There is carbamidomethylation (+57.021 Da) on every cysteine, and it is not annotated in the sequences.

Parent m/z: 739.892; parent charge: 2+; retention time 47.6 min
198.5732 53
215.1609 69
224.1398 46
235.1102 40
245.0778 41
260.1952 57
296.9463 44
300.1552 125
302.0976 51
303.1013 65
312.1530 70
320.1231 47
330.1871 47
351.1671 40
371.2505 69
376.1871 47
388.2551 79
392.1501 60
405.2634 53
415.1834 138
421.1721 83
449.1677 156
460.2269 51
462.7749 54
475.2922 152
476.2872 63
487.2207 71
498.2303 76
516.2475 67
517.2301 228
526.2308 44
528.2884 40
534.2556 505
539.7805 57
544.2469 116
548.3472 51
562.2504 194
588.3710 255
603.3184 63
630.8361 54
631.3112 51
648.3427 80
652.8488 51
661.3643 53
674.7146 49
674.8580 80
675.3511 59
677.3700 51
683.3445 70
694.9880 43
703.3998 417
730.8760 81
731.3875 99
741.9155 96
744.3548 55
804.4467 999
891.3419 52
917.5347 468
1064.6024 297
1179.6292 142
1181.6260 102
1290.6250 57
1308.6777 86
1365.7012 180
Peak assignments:
y2 260.1952
y3 388.2551
y4 475.2922
y5 588.3710
y6 703.3998
y7 804.4467
y8 917.5347
y9 1064.6024
y10 1179.6292
y11 1308.6777
y12 1365.7012
y12++ 683.3445
b3 300.1552
b4 415.1834
b5 562.2504
b5-H2O 544.2469
a5 534.2556
p-H2O++ 730.8760
p-NH3++ 731.3875
int. ED 245.0778
int. GED 302.0976
int. DFL 376.1871
int. GEDF 449.1677
Rank 1: IGEDFLTDLSQLK [confident]
PTMs: none | Molecular formula: C66H107N15O23 | Calculated mass: 1477.7664 Da | Explained intensity: 65%

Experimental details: Taxon: Ovis aries. Protein cleavage by trypsin. The measurements were made on timsTOF Pro.